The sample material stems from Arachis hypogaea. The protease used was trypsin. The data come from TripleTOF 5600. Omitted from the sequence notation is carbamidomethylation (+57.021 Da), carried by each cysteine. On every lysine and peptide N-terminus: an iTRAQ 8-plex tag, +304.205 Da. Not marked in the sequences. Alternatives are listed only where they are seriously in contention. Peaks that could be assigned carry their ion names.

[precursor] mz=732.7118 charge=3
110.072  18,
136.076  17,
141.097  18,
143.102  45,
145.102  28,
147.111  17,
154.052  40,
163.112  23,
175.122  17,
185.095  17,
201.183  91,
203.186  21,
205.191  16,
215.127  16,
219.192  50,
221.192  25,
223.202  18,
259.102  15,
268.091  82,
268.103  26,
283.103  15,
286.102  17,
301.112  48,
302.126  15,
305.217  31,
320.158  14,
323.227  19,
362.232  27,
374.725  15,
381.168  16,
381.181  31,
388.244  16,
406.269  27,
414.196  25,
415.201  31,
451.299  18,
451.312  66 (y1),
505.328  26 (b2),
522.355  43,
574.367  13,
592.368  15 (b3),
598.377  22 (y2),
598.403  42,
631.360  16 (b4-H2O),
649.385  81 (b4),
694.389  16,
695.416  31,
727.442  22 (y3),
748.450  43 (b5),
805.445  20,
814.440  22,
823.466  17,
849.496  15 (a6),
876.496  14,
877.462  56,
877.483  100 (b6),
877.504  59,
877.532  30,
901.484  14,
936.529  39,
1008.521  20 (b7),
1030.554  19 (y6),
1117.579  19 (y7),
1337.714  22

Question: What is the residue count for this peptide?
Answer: Number of residues: 15.

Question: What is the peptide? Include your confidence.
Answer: {"TVSGVEMASSESEFK": 0.99}